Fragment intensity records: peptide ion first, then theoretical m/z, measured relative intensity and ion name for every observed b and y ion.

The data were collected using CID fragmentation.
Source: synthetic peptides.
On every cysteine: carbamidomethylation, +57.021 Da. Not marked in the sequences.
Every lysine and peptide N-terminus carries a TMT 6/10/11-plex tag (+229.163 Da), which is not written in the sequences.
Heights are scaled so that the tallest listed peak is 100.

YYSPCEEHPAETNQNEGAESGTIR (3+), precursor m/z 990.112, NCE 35
{389.251, 1} (y3)
{393.234, 10} (b1)
{395.706, 2} (y8++)
{446.272, 7} (y4)
{460.228, 1} (y9++)
{517.249, 2} (y10++)
{533.304, 32} (y5)
{556.297, 16} (b2)
{643.329, 41} (b3)
{648.282, 73} (b8++)
{662.347, 17} (y6)
{688.824, 4} (y13++)
{696.808, 15} (b9++)
{732.327, 19} (b10++)
{733.384, 34} (y7)
{740.382, 6} (b4)
{753.345, 3} (y14++)
{788.864, 4} (y15++)
{790.405, 44} (y8)
{796.848, 72} (b11++)
{837.390, 86} (y16++)
{847.372, 16} (b12++)
{900.412, 13} (b5)
{904.393, 13} (b13++)
{905.919, 19} (y17++)
{919.448, 23} (y9)
{968.423, 93} (b14++)
{970.441, 12} (y18++)
{1025.444, 16} (b15++)
{1029.455, 31} (b6)
{1033.491, 29} (y10)
{1089.965, 38} (b16++)
{1118.476, 9} (b17++)
{1153.995, 17} (b18++)
{1158.497, 98} (b7)
{1161.549, 20} (y11)
{1163.504, 13} (y21++)
{1207.020, 13} (y22++)
{1218.516, 29} (b19++)
{1262.032, 7} (b20++)
{1275.592, 31} (y12)
{1288.551, 12} (y23++)
{1290.543, 5} (b21++)
{1295.556, 100} (b8)
{1341.067, 2} (b22++)
{1376.640, 39} (y13)
{1392.609, 2} (b9)
{1397.609, 28} (b23++)
{1463.646, 1} (b10)
{1505.683, 28} (y14)
{1576.720, 18} (y15)
{1592.689, 5} (b11)
{1673.773, 75} (y16)
{1807.780, 2} (b13)
{1810.831, 2} (y17)

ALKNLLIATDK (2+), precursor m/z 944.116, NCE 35
{301.207, 3} (b1)
{376.276, 73} (y1)
{414.291, 4} (b2)
{491.303, 8} (y2)
{499.842, 5} (b5++)
{556.384, 10} (b6++)
{592.350, 17} (y3)
{612.926, 10} (b7++)
{648.444, 5} (b8++)
{663.387, 40} (y4)
{698.968, 3} (b9++)
{737.474, 7} (y9++)
{756.482, 24} (b10++)
{771.549, 17} (b3)
{776.472, 26} (y5)
{794.016, 19} (y10++)
{885.592, 19} (b4)
{889.556, 20} (y6)
{998.676, 23} (b5)
{1002.640, 9} (y7)
{1111.760, 41} (b6)
{1116.683, 19} (y8)
{1224.844, 48} (b7)
{1295.881, 22} (b8)
{1396.929, 9} (b9)
{1473.940, 8} (y9)
{1511.956, 100} (b10)
{1587.025, 7} (y10)

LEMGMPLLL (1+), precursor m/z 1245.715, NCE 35
{455.323, 2} (y4)
{472.297, 12} (b2)
{603.337, 8} (b3)
{660.359, 21} (b4)
{791.399, 84} (b5)
{888.452, 5} (b6)
{903.468, 18} (y8)
{1001.536, 56} (b7)
{1114.620, 100} (b8)

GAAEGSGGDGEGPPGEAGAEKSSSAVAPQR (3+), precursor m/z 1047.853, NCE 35
{358.229, 3} (b2)
{400.230, 7} (y3)
{429.266, 5} (b3)
{471.267, 9} (y4)
{558.308, 13} (b4)
{570.336, 3} (y5)
{615.330, 4} (b5)
{630.367, 13} (y10++)
{641.373, 4} (y6)
{694.888, 4} (y11++)
{702.362, 5} (b6)
{728.405, 4} (y7)
{730.407, 3} (y12++)
{759.383, 14} (b7)
{794.436, 27} (y14++)
{815.437, 7} (y8)
{816.405, 5} (b8)
{858.958, 4} (y15++)
{887.468, 3} (y16++)
{902.469, 10} (y9)
{931.432, 100} (b9)
{935.995, 6} (y17++)
{984.521, 36} (y18++)
{988.453, 4} (b10)
{1013.032, 82} (y19++)

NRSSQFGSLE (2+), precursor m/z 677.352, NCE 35
{261.145, 6} (y2)
{344.213, 4} (b1)
{348.177, 5} (y3)
{401.722, 10} (b5++)
{405.198, 3} (y4)
{475.256, 11} (b6++)
{500.314, 6} (b2)
{503.767, 21} (b7++)
{505.749, 2} (y9++)
{547.283, 100} (b8++)
{552.266, 5} (y5)
{587.346, 3} (b3)
{603.825, 79} (b9++)
{767.357, 3} (y7)
{802.437, 10} (b5)
{854.389, 1} (y8)
{949.505, 7} (b6)
{1006.527, 8} (b7)
{1010.490, 3} (y9)
{1093.559, 14} (b8)
{1206.643, 2} (b9)

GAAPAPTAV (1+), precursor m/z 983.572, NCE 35
{287.192, 6} (b1)
{358.229, 25} (b2)
{387.224, 16} (y4)
{429.266, 77} (b3)
{458.261, 2} (y5)
{526.319, 15} (b4)
{555.314, 21} (y6)
{597.356, 100} (b5)
{626.351, 10} (y7)
{694.409, 2} (b6)
{697.388, 1} (y8)
{795.456, 34} (b7)
{866.493, 53} (b8)

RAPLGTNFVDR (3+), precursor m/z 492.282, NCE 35
{175.119, 20} (y1)
{193.639, 4} (b1++)
{229.158, 2} (b2++)
{290.146, 3} (y2)
{325.666, 1} (y5++)
{334.226, 3} (b4++)
{362.737, 4} (b5++)
{376.190, 2} (y6++)
{386.271, 2} (b1)
{389.214, 6} (y3)
{404.701, 2} (y7++)
{413.261, 3} (b6++)
{457.308, 30} (b2)
{461.243, 1} (y8++)
{470.282, 14} (b7++)
{509.769, 1} (y9++)
{536.283, 10} (y4)
{543.817, 21} (b8++)
{554.361, 1} (b3)
{593.351, 14} (b9++)
{650.326, 100} (y5)
{667.445, 1} (b4)
{724.467, 1} (b5)
{751.373, 3} (y6)
{808.395, 9} (y7)
{939.557, 1} (b7)
{1018.532, 2} (y9)

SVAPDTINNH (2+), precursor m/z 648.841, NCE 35
{270.120, 9} (y2)
{317.202, 6} (b1)
{384.163, 20} (y3)
{405.691, 2} (y7++)
{416.271, 14} (b2)
{441.209, 2} (y8++)
{487.308, 44} (b3)
{490.743, 6} (y9++)
{497.247, 6} (y4)
{584.361, 15} (b4)
{598.294, 80} (y5)
{699.387, 100} (b5)
{713.321, 3} (y6)
{800.435, 15} (b6)
{810.374, 21} (y7)
{881.411, 9} (y8)
{913.519, 29} (b7)
{980.480, 5} (y9)
{1027.562, 23} (b8)
{1141.605, 47} (b9)

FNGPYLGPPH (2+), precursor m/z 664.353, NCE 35
{253.130, 11} (y2)
{342.179, 2} (y6++)
{350.182, 35} (y3)
{377.239, 7} (b1)
{390.706, 4} (y7++)
{407.204, 28} (y4)
{419.216, 6} (y8++)
{491.282, 6} (b2)
{520.288, 10} (y5)
{548.303, 10} (b3)
{645.356, 16} (b4)
{683.351, 2} (y6)
{780.404, 11} (y7)
{808.419, 31} (b5)
{837.425, 5} (y8)
{921.503, 59} (b6)
{951.468, 3} (y9)
{978.525, 100} (b7)
{1075.577, 13} (b8)
{1172.630, 7} (b9)